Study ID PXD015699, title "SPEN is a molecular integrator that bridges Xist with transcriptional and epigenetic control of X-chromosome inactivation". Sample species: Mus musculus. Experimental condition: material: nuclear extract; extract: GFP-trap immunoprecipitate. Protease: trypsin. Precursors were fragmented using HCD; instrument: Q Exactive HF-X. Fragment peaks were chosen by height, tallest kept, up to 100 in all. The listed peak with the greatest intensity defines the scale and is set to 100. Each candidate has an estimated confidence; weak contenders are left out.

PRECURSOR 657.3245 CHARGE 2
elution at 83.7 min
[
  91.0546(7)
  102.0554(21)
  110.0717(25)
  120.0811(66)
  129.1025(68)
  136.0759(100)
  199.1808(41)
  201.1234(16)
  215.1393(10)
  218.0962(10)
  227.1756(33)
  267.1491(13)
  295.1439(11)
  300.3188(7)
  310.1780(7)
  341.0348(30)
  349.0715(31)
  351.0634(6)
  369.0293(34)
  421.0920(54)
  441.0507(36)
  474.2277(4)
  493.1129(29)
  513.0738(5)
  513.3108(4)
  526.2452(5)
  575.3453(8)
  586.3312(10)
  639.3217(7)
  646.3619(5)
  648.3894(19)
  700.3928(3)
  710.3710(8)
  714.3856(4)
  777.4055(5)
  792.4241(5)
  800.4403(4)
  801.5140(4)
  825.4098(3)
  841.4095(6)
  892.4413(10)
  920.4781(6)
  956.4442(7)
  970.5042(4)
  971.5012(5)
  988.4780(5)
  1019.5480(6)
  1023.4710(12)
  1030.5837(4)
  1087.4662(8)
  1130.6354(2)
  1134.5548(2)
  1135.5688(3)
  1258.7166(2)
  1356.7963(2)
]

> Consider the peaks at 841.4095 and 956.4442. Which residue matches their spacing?
The residue matching the gap of 115.0347 is aspartate (D), residue mass 115.0269.

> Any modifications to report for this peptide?
Modified: yes (oxidation on M9).

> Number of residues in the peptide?
It contains 11 residues.

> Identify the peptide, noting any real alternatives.
LLMDMALFM(ox)GR (confidence 99%)

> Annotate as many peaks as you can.
m/z 120.0811: imm(F)
m/z 199.1808: a2
m/z 227.1756: b2
m/z 526.2452: y4
m/z 639.3217: y5
m/z 710.3710: y6
m/z 777.4055: y7-CH4SO
m/z 841.4095: y7
m/z 892.4413: y8-CH4SO
m/z 956.4442: y8
m/z 1023.4710: y9-CH4SO
m/z 1087.4662: y9